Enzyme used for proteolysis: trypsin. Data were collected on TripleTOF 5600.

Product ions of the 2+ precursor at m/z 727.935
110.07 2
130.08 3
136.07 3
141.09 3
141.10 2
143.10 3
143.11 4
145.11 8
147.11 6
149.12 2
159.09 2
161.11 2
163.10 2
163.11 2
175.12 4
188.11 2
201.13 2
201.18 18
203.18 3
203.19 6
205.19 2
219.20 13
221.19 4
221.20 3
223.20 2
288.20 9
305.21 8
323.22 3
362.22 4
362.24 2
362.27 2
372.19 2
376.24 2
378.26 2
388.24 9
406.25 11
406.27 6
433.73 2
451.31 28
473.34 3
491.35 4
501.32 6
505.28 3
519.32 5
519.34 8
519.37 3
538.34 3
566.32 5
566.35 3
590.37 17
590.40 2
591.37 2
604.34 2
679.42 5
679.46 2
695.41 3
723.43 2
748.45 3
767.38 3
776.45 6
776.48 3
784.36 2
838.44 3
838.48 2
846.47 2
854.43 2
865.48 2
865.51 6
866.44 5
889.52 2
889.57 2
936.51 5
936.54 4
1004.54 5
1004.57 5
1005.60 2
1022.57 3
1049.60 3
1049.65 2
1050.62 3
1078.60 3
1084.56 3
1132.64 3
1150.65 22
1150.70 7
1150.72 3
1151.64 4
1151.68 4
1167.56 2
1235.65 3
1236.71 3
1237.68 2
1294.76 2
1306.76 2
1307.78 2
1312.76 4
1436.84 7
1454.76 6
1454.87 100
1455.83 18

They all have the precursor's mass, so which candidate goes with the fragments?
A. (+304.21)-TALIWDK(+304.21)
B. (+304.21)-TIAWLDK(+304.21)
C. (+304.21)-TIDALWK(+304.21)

Pick B, (+304.21)-TIAWLDK(+304.21). The matched b and y ions number 7 for A, 11 for B and 6 for C.

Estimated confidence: high, 99%
Peak labels: parent = 1454.87, y1 = 451.31, b3 = 590.37, cleaved tag = 305.21, b2 = 519.34, y4 = 865.51, b2-18 = 501.32, b4 = 776.45, b1 = 406.27, y3 = 679.42, b6 = 1004.57, a2 = 491.35, y5 = 936.54, y2 = 566.35, immonium W = 159.09, y6 = 1049.65, a1 = 378.26